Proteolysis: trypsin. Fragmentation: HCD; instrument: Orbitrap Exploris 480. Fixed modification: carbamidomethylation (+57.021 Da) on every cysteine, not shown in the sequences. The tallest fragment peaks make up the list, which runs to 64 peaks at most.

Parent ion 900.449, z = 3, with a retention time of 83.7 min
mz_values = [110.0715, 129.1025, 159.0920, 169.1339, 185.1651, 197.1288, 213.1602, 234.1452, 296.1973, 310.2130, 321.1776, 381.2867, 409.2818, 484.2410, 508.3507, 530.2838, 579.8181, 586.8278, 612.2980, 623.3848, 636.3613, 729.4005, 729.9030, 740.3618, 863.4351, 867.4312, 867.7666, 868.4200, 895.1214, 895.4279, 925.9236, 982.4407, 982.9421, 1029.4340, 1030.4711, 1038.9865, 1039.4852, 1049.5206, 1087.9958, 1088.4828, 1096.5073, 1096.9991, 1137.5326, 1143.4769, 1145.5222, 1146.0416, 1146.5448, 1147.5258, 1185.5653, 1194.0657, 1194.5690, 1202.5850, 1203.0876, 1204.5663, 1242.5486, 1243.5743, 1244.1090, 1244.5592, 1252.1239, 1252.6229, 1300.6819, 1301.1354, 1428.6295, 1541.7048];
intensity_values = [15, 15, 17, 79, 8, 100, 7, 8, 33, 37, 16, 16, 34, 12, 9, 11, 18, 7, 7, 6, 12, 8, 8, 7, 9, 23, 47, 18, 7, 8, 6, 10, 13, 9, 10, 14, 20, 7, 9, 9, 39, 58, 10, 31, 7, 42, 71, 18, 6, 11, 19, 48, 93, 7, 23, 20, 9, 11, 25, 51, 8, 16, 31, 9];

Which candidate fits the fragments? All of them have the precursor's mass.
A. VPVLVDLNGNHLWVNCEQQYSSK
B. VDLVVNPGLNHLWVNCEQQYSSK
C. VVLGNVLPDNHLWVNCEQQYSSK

A
In terms of matched b and y ions, the counts are 23 for A, 14 for B and 14 for C.

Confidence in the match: almost certain, 99%
Identified fragments: y(2) +SK (234.1452) | y(3) +S (321.1776) | y(4) +Y (484.2410) | y(5) +Q (612.2980) | y(6) +Q (740.3618) | y(8) +CE (1029.4340) | y(9) +N (1143.4769) | y(10) +V (1242.5486) | y(11) +W (1428.6295) | y(12) +L (1541.7048) | y(16)++ (982.4407) | y(17)++ +L (1038.9865) | y(18)++ +D (1096.5073) | y(19)++ +V (1146.0416) | y(20)++ +L (1202.5850) | y(22)+++ +PV (867.4312) | b(2) +VP (197.1288) | b(3) +V (296.1973) | b(4) +L (409.2818) | b(5) +V (508.3507) | b(6) +D (623.3848) | b(11)++ (579.8181) | b(12)++ +L (636.3613) | b(13)++ +W (729.4005) | y(1)-H2O (129.1025) | y(17)-NH3++ (1030.4711) | y(18)-NH3++ (1087.9958) | y(20)-NH3++ (1194.0657) | a(2) (169.1339) | a(4) (381.2867) | int VL-CO (185.1651) | int VL (213.1602) | int PVL (310.2130) | imm(H) (110.0715) | imm(W) (159.0920) | b(13)++ iso1 (729.9030) | y(22)+++ iso1 (867.7666) | y(16)++ iso1 (982.9421) | y(17)++ iso1 (1039.4852) | y(19)++ iso1 (1146.5448) | y(20)-NH3++ iso1 (1194.5690) | y(20)++ iso1 (1203.0876)